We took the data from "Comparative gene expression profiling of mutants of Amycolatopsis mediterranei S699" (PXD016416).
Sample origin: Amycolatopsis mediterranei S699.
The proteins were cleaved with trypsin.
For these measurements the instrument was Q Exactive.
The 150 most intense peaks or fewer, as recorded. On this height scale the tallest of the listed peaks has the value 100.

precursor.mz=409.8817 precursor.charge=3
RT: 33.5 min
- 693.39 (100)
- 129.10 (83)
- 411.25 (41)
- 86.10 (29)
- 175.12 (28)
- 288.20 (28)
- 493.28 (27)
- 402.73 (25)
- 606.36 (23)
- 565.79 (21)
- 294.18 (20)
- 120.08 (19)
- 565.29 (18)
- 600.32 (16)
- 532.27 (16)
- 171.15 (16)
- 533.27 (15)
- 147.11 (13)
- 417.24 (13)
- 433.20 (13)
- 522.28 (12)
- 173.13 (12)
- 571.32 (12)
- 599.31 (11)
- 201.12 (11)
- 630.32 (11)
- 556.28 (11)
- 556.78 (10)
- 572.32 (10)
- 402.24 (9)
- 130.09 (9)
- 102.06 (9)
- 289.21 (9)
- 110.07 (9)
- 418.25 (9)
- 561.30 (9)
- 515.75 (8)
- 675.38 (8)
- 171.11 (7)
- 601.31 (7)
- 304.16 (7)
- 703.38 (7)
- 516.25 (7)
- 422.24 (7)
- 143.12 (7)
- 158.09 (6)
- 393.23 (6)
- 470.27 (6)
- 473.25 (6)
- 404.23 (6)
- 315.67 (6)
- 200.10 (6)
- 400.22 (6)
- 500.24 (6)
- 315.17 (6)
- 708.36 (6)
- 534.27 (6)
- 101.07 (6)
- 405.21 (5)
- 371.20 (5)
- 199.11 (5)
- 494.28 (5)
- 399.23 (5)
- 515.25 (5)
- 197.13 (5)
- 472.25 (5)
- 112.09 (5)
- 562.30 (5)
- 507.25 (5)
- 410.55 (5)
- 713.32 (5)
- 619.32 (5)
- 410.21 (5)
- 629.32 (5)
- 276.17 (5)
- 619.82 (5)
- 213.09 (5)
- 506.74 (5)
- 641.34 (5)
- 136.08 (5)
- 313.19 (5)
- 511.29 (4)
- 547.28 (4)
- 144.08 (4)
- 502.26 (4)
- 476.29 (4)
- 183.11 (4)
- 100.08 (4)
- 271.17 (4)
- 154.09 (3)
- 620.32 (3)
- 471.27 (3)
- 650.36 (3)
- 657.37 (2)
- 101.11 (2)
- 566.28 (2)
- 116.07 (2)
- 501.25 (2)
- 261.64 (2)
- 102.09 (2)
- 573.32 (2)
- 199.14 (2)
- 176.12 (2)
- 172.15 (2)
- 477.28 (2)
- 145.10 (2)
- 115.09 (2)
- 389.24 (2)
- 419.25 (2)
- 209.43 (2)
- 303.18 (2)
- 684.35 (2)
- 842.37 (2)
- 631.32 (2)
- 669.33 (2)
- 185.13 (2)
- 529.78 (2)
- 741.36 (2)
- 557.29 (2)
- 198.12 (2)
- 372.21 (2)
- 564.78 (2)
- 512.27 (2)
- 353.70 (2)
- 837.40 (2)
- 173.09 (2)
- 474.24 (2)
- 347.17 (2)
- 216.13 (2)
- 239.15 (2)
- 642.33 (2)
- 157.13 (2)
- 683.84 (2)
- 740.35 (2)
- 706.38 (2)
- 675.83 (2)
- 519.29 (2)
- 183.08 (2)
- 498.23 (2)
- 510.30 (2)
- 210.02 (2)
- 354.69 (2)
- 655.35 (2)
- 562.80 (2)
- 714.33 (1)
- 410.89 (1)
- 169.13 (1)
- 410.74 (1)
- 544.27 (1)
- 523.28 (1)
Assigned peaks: 86.10 imm. L/I, 175.12 y1+, 288.20 y2+, 532.27 y4+, 171.15 a2+, 417.24 y3+, 571.32 a5+, 599.31 b5+, 102.06 imm. E, 289.21 y2+ M+1, 158.09 y1-NH3+, 470.27 b4+, 400.22 y3-NH3+, 500.24 int VRDE, 315.17 y5++, 371.20 int VRD, 399.23 y3-H2O+, 515.25 y8++, 112.09 imm. R-NH3, 629.32 y5+, 271.17 y2-NH3+, 471.27 b4+ M+1, 501.25 int VRDE M+1, 199.14 b2+, 176.12 y1+ M+1, 172.15 a2+ M+1, 372.21 int VRD M+1, 564.78 y9++, 740.35 y6-H2O+
Peptide: VVRDEPDELR
Probability correct: 0.99
Molecular formula: C51H86N16O19
Calculated mass: 1226.6255 Da
Precursor error: -1.8 ppm
Share of listed intensity explained: 22%
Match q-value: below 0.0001
Protein: YbjN domain-containing protein (RAM_41755, A0A9R0P5P5)
Location: 17-26
Protein's organism: Amycolatopsis mediterranei